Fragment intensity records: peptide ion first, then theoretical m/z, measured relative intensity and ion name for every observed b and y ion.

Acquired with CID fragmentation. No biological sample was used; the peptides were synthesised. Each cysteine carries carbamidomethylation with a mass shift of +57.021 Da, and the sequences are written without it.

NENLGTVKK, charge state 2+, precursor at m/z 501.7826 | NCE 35
147.113 5 (y1)
244.093 43 (b2)
275.208 8 (y2)
358.136 25 (b3)
374.276 8 (y3)
380.240 12 (y7++)
444.761 30 (y8++)
471.220 27 (b4)
475.324 22 (y4)
532.345 73 (y5)
629.289 8 (b6)
645.429 30 (y6)
728.357 10 (b7)
759.472 100 (y7)
856.452 5 (b8)

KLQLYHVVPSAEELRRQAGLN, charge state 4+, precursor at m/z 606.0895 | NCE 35
370.245 3 (b3)
392.229 38 (b6++)
441.763 28 (b7++)
455.922 4 (b12+++)
464.278 14 (y8++)
480.923 21 (y13+++)
483.329 4 (b4)
491.298 43 (b8++)
513.946 3 (y14+++)
528.799 4 (y9++)
592.655 4 (y16+++)
593.320 3 (y10++)
628.839 6 (y11++)
646.392 7 (b5)
647.010 4 (y17+++)
672.355 6 (y12++)
683.380 3 (b12++)
684.704 3 (y18+++)
720.881 100 (y13++)
727.391 8 (y19+++)
747.901 6 (b13++)
763.766 6 (b20+++)
765.085 65 (y20+++)
770.416 49 (y14++)
783.451 15 (b6)
819.950 24 (y15++)
882.520 4 (b7)
888.479 4 (y16++)
970.011 1 (y17++)
981.588 4 (b8)

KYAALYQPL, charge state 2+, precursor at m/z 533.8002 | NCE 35
229.155 70 (y2)
292.166 3 (b2)
357.213 14 (y3)
363.203 3 (b3)
419.727 3 (b7++)
434.240 10 (b4)
468.253 10 (b8++)
520.277 18 (y4)
547.324 25 (b5)
633.361 6 (y5)
704.398 4 (y6)
710.387 27 (b6)
838.446 100 (b7)

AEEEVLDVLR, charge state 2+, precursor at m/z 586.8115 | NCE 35
175.119 5 (y1)
201.087 17 (b2)
288.203 25 (y2)
330.130 9 (b3)
357.729 4 (y6++)
387.271 19 (y3)
459.172 18 (b4)
486.772 22 (y8++)
502.298 78 (y4)
551.293 2 (y9++)
558.241 62 (b5)
615.382 100 (y5)
671.325 44 (b6)
714.451 34 (y6)
786.352 13 (b7)
843.493 27 (y7)
885.420 20 (b8)
972.536 43 (y8)
998.504 20 (b9)

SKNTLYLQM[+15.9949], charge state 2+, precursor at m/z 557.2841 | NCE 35
166.053 4 (y1)
216.134 5 (b2)
294.112 22 (y2)
330.177 3 (b3)
407.196 49 (y3)
410.732 6 (b7++)
431.225 8 (b4)
474.761 4 (b8++)
513.768 7 (y8++)
544.309 86 (b5)
570.259 100 (y4)
683.343 15 (y5)
707.372 61 (b6)
784.391 6 (y6)
820.456 34 (b7)
898.434 15 (y7)
948.515 23 (b8)

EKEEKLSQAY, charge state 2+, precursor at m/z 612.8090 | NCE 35
182.081 20 (y1)
253.118 40 (y2)
387.187 20 (b3)
468.209 30 (y4)
486.753 20 (b8++)
516.230 10 (b4)
522.272 80 (b9++)
548.288 60 (y9++)
581.293 50 (y5)
644.325 20 (b5)
709.388 40 (y6)
757.409 30 (b6)
838.430 50 (y7)
844.441 10 (b7)
967.473 100 (y8)
972.500 20 (b8)

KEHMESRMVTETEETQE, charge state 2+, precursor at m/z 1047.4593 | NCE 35
377.167 5 (y3)
506.209 2 (y4)
526.244 5 (b4)
635.252 5 (y5)
655.287 12 (b5)
676.804 5 (y11++)
679.813 5 (b11++)
720.320 2 (y12++)
730.337 10 (b12++)
736.300 10 (y6)
742.319 5 (b6)
784.841 2 (y13++)
794.858 12 (b13++)
850.361 12 (y14++)
859.380 29 (b14++)
865.342 5 (y7)
898.420 7 (b7)
909.904 46 (b15++)
918.891 34 (y15++)
966.390 12 (y8)
973.933 76 (b16++)
983.412 100 (y16++)
1029.460 95 (b8)
1128.529 34 (b9)
1229.577 7 (b10)
1352.600 2 (y11)
1358.619 27 (b11)
1439.632 12 (y12)
1459.667 7 (b12)
1568.674 7 (y13)
1588.709 12 (b13)
1699.715 7 (y14)
1717.752 10 (b14)
1836.774 5 (y15)

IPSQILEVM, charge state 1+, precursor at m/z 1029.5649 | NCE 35
426.235 24 (b4)
539.319 34 (b5)
604.337 2 (y5)
652.403 20 (b6)
732.396 4 (y6)
781.445 57 (b7)
880.514 100 (b8)
916.481 5 (y8)

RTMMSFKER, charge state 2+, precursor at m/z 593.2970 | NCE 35
175.119 33 (y1)
258.156 2 (b2)
304.162 6 (y2)
333.682 2 (y5++)
389.197 4 (b3)
432.257 4 (y3)
464.723 4 (y7++)
506.241 22 (b8++)
515.246 12 (y8++)
520.237 22 (b4)
579.325 12 (y4)
607.269 8 (b5)
666.357 8 (y5)
754.337 20 (b6)
797.397 10 (y6)
882.432 37 (b7)
928.438 20 (y7)
1011.475 100 (b8)
1029.486 55 (y8)

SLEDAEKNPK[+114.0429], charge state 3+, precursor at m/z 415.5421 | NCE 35
179.608 10 (y2++)
201.123 38 (b2)
236.629 3 (y3++)
261.156 6 (y1)
300.677 6 (y4++)
330.166 6 (b3)
358.208 44 (y2)
365.198 3 (y5++)
387.187 4 (b7++)
400.717 16 (y6++)
444.209 18 (b8++)
445.193 6 (b4)
458.230 24 (y7++)
472.251 5 (y3)
492.735 1 (b9++)
516.230 5 (b5)
522.751 100 (y8++)
579.293 5 (y9++)
600.346 8 (y4)
645.273 4 (b6)
729.389 3 (y5)
773.368 7 (b7)
800.426 2 (y6)
887.411 5 (b8)

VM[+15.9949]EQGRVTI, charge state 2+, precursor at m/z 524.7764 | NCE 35
233.150 42 (y2)
244.663 1 (y4++)
247.111 33 (b2)
332.218 4 (y3)
337.203 2 (y6++)
359.171 6 (b6++)
376.154 16 (b3)
401.725 1 (y7++)
408.705 19 (b7++)
459.229 100 (b8++)
475.242 23 (y8++)
488.319 7 (y4)
504.212 16 (b4)
545.341 34 (y5)
561.234 2 (b5)
673.399 22 (y6)
717.335 18 (b6)
802.442 100 (y7)
816.403 63 (b7)
917.451 13 (b8)
949.477 3 (y8)

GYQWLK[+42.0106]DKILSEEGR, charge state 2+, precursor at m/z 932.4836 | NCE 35
349.151 11 (b3)
361.183 20 (y3)
467.227 1 (b7++)
490.226 17 (y4)
531.274 2 (b8++)
535.230 19 (b4)
577.258 58 (y5)
608.830 11 (y10++)
644.358 1 (b10++)
648.314 21 (b5)
665.372 10 (y11++)
687.874 2 (b11++)
690.342 92 (y6)
758.412 65 (y12++)
803.426 64 (y7)
818.420 24 (b6)
822.441 26 (y13++)
903.973 9 (y14++)
1046.548 87 (y9)
1061.542 8 (b8)
1174.625 45 (b9)
1216.653 100 (y10)
1287.710 30 (b10)
1329.737 47 (y11)
1374.742 5 (b11)
1503.784 7 (b12)
1515.817 22 (y12)
1632.827 10 (b13)
1689.848 3 (b14)

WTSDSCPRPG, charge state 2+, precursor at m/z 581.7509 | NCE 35
173.092 5 (y2)
288.134 20 (b2)
329.193 4 (y3)
394.671 5 (y7++)
426.246 57 (y4)
438.187 1 (y8++)
488.711 2 (y9++)
490.193 8 (b4)
495.709 5 (b8++)
544.235 1 (b9++)
586.277 3 (y5)
673.309 18 (y6)
737.256 8 (b6)
788.336 11 (y7)
875.368 100 (y8)
976.415 10 (y9)
990.410 12 (b8)

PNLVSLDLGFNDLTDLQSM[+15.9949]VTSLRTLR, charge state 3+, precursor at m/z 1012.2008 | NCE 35
325.187 6 (b3)
424.255 7 (b4)
511.287 2 (b5)
590.329 2 (y10++)
624.372 2 (b6)
654.359 2 (y11++)
710.901 9 (y12++)
739.398 6 (b7)
745.468 1 (y6)
768.414 2 (y13++)
818.938 3 (y14++)
846.516 1 (y7)
852.483 5 (b8)
875.480 10 (y15++)
909.504 3 (b9)
932.993 6 (y16++)
945.584 3 (y8)
990.015 12 (y17++)
1056.572 4 (b10)
1063.549 19 (y18++)
1092.619 69 (y9)
1148.602 42 (y20++)
1170.615 2 (b11)
1179.651 1 (y10)
1206.115 45 (y21++)
1262.657 26 (y22++)
1285.642 3 (b12)
1306.173 100 (y23++)
1307.710 6 (y11)
1323.676 4 (b24++)
1355.708 32 (y24++)
1412.250 19 (y25++)
1420.794 4 (y12)
1430.742 2 (b26++)
1469.271 4 (y26++)